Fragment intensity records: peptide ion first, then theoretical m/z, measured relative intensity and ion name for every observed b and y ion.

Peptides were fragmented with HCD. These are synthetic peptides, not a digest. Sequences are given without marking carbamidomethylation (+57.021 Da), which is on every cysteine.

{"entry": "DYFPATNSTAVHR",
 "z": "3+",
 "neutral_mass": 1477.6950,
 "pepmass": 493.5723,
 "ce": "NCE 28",
 "masses": [175.12,279.10,312.18,392.71,411.25,426.17,443.23,478.75,482.28,527.28,583.33,600.81,670.36,784.41,885.45,956.49],
 "heights": [50,340,40,10,40,30,60,90,60,999,50,410,70,70,150,80],
 "ann": ["y1","b2","y2","y7²⁺","y3","b3","y8²⁺","y9²⁺","y4","y10²⁺","y5","y11²⁺","y6","y7","y8","y9"]}

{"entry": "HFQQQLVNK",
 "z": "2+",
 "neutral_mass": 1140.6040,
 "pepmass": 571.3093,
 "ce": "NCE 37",
 "masses": [147.11,261.16,271.13,285.13,335.16,360.22,391.70,413.19,473.31,541.25,601.37,669.31,729.43,782.39,857.48,881.46,995.51,1004.55],
 "heights": [420,999,290,969,260,240,40,260,170,509,80,989,80,619,140,180,40,210],
 "ann": ["y1","y2","b4²⁺","b2","b5²⁺","y3","b6²⁺","b3","y4","b4","y5","b5","y6","b6","y7","b7","b8","y8"]}

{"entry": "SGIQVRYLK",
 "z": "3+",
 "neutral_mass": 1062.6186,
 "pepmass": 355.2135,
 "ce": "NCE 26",
 "masses": [145.06,147.11,258.14,260.20,290.18,339.72,403.75,423.26,460.29,488.80,579.36,641.37,678.43,804.44,806.49],
 "heights": [180,210,20,40,20,90,549,30,549,999,120,20,350,20,470],
 "ann": ["b2","y1","b3","y2","y4²⁺","y5²⁺","y6²⁺","y3","y7²⁺","y8²⁺","y4","b6","y5","b7","y6"]}

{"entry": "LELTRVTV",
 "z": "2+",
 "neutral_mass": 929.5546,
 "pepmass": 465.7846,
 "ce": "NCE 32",
 "masses": [118.09,219.13,243.13,307.19,344.72,356.22,474.30,575.35,613.37,688.44,712.44,813.48,817.48],
 "heights": [70,50,260,10,10,10,40,260,50,999,20,20,420],
 "ann": ["y1","y2","b2","b5²⁺","y6²⁺","b3","y4","y5","b5","y6","b6","b7","y7"]}

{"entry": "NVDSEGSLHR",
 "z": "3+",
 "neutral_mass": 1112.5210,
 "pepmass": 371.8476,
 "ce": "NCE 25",
 "masses": [156.59,175.12,213.13,214.12,256.65,285.16,312.18,349.68,393.20,425.26,450.71,500.25,512.29,569.32,698.36,785.39,900.42],
 "heights": [20,170,40,170,20,370,290,170,480,160,999,210,140,759,250,70,20],
 "ann": ["y2²⁺","y1","y3²⁺","b2","y4²⁺","y5²⁺","y2","y6²⁺","y7²⁺","y3","y8²⁺","y9²⁺","y4","y5","y6","y7","y8"]}

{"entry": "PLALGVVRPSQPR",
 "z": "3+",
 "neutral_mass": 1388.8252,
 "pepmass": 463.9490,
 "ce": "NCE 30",
 "masses": [211.14,282.18,469.78,498.29,554.83,584.32,590.35,646.89],
 "heights": [90,60,10,160,190,50,999,569],
 "ann": ["b2","b3","y8²⁺","y9²⁺","y10²⁺","y5","y11²⁺","y12²⁺"]}

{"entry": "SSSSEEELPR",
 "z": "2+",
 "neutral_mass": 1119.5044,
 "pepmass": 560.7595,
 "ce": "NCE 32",
 "masses": [175.07,175.12,262.10,272.17,349.14,385.26,386.70,430.21,473.73,478.18,514.30,607.22,643.34,736.26,772.38,859.42,946.45,1033.48],
 "heights": [609,110,30,749,20,380,20,40,40,20,539,10,999,10,629,759,949,40],
 "ann": ["b2","y1","b3","y2","b4","y3","y6²⁺","y7²⁺","y8²⁺","b5","y4","b6","y5","b7","y6","y7","y8","y9"]}

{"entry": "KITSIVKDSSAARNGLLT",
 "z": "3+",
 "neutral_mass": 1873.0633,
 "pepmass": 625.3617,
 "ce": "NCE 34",
 "masses": [120.07,233.15,242.19,343.23,430.27,443.27,530.31,543.35,616.83,642.42,679.39,744.44,764.93,815.47,816.95,821.47,873.49,878.01,902.51,989.54,1104.56,1232.66,1331.73],
 "heights": [999,285,178,107,71,71,71,143,214,178,143,250,321,285,321,785,107,214,357,357,535,285,107],
 "ann": ["y1","y2","b2","b3","b4","b8²⁺","b10²⁺","b5","y12²⁺","b6","b13²⁺","y7","b15²⁺","y8","y16²⁺","b16²⁺","y17²⁺","b17²⁺","y9","y10","y11","y12","y13"]}

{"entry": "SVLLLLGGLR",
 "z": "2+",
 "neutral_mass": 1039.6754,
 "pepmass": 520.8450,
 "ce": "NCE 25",
 "masses": [175.12,187.11,300.19,314.71,345.22,402.25,413.28,427.79,515.33,526.36,628.41,639.44,696.47,741.50,854.58],
 "heights": [30,490,569,30,140,829,380,170,789,240,999,60,10,609,709],
 "ann": ["y1","b2","b3","y6²⁺","y3","y4","b4","y8²⁺","y5","b5","y6","b6","b7","y7","y8"]}

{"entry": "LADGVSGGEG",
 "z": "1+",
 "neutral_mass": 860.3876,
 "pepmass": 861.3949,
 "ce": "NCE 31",
 "masses": [185.13,205.08,262.10,300.16,319.12,357.18,406.16,456.25,505.23,543.28,562.25,600.30,657.32,677.27,786.36],
 "heights": [320,110,190,390,150,999,749,500,120,170,100,100,70,70,130],
 "ann": ["b2","y2","y3","b3","y4","b4","y5","b5","y6","b6","y7","b7","b8","y8","b9"]}

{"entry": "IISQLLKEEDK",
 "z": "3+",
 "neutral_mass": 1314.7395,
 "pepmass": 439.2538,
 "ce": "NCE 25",
 "masses": [147.11,227.18,262.14,437.75,442.27,501.78,520.22,545.29,601.83,648.32,668.43,761.40,874.49],
 "heights": [40,80,60,20,20,30,20,999,490,40,30,50,60],
 "ann": ["y1","b2","y2","y7²⁺","b4","y8²⁺","y4","y9²⁺","y10²⁺","y5","b6","y6","y7"]}

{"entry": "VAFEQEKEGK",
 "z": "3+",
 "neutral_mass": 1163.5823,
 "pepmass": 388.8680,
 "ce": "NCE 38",
 "masses": [147.11,171.11,204.13,231.14,333.18,359.69,424.21,461.27,497.75,590.31,718.37,847.42,994.48],
 "heights": [363,454,999,13,726,39,52,830,130,545,376,558,39],
 "ann": ["y1","b2","y2","y4²⁺","y3","y6²⁺","y7²⁺","y4","y8²⁺","y5","y6","y7","y8"]}

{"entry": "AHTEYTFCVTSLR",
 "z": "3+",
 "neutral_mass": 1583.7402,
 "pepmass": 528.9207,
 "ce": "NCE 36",
 "masses": [175.12,209.10,288.20,310.15,352.16,368.19,375.24,439.19,476.28,575.35,602.26,703.30,735.38,850.37,882.45,1010.40],
 "heights": [200,330,60,160,20,20,240,180,999,699,180,220,649,60,100,10],
 "ann": ["y1","b2","y2","b3","b6²⁺","y6²⁺","y3","b4","y4","y5","b5","b6","y6","b7","y7","b8"]}